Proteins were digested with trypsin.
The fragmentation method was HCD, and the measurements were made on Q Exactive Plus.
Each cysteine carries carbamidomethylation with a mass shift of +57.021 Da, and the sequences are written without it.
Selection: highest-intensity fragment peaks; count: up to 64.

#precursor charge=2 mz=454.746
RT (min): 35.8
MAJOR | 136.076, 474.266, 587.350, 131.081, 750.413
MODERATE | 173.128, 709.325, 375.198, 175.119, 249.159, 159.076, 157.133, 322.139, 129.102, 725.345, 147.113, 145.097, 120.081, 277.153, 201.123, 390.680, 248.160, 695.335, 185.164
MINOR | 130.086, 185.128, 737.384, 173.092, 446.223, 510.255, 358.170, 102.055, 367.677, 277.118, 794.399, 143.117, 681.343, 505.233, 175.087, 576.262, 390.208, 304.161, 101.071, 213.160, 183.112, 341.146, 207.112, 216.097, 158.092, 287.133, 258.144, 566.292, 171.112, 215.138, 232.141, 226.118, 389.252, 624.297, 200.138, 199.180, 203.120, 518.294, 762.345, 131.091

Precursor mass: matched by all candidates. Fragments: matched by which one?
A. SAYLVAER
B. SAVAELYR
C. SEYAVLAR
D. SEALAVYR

The answer is A.

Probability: 99%
Fragment ions: 102.055 [immonium E], 131.081 [a2], 136.076 [immonium Y], 143.117 [internal VA-CO], 158.092 [y1-NH3], 159.076 [b2], 171.112 [internal VA], 175.119 [y1], 185.164 [internal LV-CO], 213.160 [internal LV], 249.159 [internal YL-CO], 277.153 [internal YL], 287.133 [y2-NH3], 304.161 [y2], 322.139 [b3], 358.170 [y3-NH3], 375.198 [y3], 474.266 [y4], 587.350 [y5], 750.413 [y6]